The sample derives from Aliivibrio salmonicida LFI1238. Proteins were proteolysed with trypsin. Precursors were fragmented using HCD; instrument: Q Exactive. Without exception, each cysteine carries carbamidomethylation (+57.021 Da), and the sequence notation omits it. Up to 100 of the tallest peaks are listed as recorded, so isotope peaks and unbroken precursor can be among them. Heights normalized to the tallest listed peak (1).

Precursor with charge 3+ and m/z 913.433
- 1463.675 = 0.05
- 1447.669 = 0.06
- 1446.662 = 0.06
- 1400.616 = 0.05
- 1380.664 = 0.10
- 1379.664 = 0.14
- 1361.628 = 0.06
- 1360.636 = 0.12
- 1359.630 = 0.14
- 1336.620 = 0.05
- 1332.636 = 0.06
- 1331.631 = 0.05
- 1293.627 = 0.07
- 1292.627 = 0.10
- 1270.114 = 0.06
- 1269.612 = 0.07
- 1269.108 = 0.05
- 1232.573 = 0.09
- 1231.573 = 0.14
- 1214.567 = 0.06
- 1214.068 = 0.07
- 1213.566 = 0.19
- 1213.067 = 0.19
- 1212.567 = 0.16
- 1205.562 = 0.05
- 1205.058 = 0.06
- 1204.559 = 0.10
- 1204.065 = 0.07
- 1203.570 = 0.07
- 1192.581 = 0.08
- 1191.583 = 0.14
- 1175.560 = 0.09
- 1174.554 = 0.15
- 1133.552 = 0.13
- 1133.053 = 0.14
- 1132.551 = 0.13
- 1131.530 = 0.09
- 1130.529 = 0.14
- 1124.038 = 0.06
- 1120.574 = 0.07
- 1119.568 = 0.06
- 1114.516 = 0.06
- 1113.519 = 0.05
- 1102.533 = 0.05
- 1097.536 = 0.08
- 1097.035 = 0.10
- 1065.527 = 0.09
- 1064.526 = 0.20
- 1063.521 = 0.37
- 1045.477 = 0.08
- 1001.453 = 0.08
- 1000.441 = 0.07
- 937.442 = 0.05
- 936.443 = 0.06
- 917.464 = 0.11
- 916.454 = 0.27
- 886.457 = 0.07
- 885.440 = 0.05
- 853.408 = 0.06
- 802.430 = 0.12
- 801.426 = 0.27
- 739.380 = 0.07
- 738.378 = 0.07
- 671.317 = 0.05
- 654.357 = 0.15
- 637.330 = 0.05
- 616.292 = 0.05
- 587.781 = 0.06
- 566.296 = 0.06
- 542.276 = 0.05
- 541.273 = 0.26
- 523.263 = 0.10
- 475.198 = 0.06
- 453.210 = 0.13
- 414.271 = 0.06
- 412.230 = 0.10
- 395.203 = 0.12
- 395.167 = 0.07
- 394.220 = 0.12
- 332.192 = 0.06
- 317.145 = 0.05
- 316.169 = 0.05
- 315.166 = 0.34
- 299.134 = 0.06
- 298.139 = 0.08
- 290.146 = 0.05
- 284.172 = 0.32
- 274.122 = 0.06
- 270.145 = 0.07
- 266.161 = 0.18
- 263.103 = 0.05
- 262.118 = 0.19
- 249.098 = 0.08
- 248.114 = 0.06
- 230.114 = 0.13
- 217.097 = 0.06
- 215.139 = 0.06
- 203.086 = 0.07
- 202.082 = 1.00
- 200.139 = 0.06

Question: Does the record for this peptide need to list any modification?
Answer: No modification to report.

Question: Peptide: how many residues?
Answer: 23 residues.

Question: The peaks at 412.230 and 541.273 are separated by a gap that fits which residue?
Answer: gap=129.043; residue=glutamate (E); residue mass=129.043

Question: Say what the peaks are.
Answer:
- 202.082: b2
- 203.086: b2 iso1
- 230.114: internal TQ
- 263.103: internal FD
- 266.161: y2-H2O
- 274.122: internal LC
- 284.172: y2
- 298.139: b3-NH3
- 299.134: internal TQS-H2O
- 315.166: b3
- 316.169: b3 iso1
- 317.145: internal TQS
- 394.220: y3-H2O
- 395.167: internal EQH
- 395.203: y3-NH3
- 412.230: y3
- 475.198: b4
- 523.263: y4-H2O
- 541.273: y4
- 542.276: y4 iso1
- 587.781: y9-NH3++
- 616.292: b11++
- 637.330: y5-NH3
- 654.357: y5
- 671.317: b12-H2O++
- 801.426: y6
- 802.430: y6 iso1
- 886.457: b8
- 916.454: y7
- 917.464: y7 iso1
- 1063.521: y8
- 1064.526: y8 iso1
- 1065.527: y8 iso2
- 1097.035: y18++
- 1097.536: y18++ iso1
- 1102.533: a10
- 1124.038: y19-NH3++
- 1130.529: b10
- 1131.530: b10 iso1
- 1132.551: y19++
- 1133.053: y19++ iso1
- 1133.552: y19++ iso2
- 1174.554: y9-NH3
- 1175.560: y9-NH3 iso1
- 1191.583: y9
- 1192.581: y9 iso1
- 1203.570: y20-H2O++
- 1204.065: y20-H2O++ iso1
- 1204.559: y20-H2O++ iso2
- 1205.058: y20-H2O++ iso3
- 1212.567: y20++
- 1213.067: y20++ iso1
- 1213.566: y20++ iso2
- 1214.068: y20++ iso3
- 1231.573: b11
- 1232.573: b11 iso1
- 1269.108: y21++
- 1269.612: y21++ iso1
- 1270.114: y21++ iso2
- 1292.627: y10
- 1293.627: y10 iso1
- 1331.631: a12
- 1332.636: a12 iso1
- 1359.630: b12
- 1360.636: b12 iso1
- 1361.628: b12 iso2
- 1379.664: y11
- 1380.664: y11 iso1
- 1446.662: b13
- 1447.669: b13 iso1

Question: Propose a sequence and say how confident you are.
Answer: SNLCAALRDETQSTQFDFIEQHK
How sure: 0.99
Apparently also in the isolation window: FNYGDNLM(+15.99)DTAIYDR/2 at m/z 912.40, with b2 262.118, y2 290.146, y3 453.210, y4 566.296, y6 738.378, y7 853.408, y8 1000.441, y9 1113.519